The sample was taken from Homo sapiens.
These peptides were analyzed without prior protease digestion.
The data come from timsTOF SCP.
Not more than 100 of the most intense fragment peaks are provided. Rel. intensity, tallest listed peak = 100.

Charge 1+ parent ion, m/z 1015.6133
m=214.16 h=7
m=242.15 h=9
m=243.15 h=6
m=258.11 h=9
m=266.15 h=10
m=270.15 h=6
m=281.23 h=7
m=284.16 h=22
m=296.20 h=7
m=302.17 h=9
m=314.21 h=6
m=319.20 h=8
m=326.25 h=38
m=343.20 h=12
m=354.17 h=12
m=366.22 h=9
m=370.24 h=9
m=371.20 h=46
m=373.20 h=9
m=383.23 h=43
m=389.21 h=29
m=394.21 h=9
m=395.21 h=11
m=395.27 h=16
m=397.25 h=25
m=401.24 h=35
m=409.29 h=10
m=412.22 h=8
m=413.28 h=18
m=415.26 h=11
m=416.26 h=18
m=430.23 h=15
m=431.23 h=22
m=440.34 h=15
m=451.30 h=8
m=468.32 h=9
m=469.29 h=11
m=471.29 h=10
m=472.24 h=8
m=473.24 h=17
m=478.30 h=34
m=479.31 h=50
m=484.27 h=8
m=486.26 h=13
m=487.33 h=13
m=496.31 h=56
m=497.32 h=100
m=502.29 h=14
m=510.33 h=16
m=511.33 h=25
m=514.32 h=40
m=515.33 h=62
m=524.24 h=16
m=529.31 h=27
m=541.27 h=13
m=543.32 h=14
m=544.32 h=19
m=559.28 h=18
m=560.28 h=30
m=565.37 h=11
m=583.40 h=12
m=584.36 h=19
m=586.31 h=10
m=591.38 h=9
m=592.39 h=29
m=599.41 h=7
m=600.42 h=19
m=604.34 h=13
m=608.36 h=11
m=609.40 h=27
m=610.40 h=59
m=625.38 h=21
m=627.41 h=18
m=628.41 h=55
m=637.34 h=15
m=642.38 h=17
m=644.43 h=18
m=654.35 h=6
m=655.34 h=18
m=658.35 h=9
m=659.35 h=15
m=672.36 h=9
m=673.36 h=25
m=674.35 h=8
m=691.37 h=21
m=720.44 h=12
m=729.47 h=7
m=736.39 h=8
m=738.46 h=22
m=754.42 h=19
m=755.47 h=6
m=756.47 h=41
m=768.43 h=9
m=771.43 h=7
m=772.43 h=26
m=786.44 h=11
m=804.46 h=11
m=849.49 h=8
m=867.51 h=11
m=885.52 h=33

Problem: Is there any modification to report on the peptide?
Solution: No, there is none to report.

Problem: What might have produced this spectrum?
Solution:
- VLISTLQEL | near certain

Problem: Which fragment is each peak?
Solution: 389.21 y3 | 502.29 y4 | 326.25 b3 | 413.28 b4 | 514.32 b5 | 627.41 b6 | 755.47 b7 | 371.20 y3-H2O | 586.31 y5-NH3 | 672.36 y6-H2O | 395.27 b4-H2O | 496.31 b5-H2O | 609.40 b6-H2O | 599.41 a6

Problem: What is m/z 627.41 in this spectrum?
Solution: The identity of the m/z 627.41 peak is b6: the first 6 residues (VLISTL), charge 1+.

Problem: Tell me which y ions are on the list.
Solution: y3 and y4.